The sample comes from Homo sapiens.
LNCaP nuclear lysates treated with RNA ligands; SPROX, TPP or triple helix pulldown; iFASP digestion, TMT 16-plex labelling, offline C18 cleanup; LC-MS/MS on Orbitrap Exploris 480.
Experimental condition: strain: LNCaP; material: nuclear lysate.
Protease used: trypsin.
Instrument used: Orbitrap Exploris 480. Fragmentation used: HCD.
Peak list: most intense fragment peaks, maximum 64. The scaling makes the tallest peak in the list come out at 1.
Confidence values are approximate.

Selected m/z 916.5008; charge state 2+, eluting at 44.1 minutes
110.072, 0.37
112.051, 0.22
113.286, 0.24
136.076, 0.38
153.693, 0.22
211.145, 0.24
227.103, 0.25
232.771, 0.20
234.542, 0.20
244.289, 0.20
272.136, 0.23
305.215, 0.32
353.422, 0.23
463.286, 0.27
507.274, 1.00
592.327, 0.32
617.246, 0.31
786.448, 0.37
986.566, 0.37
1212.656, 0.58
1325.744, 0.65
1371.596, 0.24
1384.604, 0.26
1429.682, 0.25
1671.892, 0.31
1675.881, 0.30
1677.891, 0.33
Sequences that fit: {"[TMTpro]-SDIPETVPLSTVNR": 0.85}
PTMs: a TMTpro tag on the N-terminus | Calculated mass: 1831.0012 Da | Mass error: -7.7 ppm | Share of listed intensity explained: 40% | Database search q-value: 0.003 | Organism: Homo sapiens | Residues the ladder does not order: S1-D2, P4-E5, T6-V7, P8-R14
Annotation:
272.136,y2-17
305.215,cleaved tag
507.274,b2
786.448,y7
986.566,y9
1212.656,y11
1325.744,y12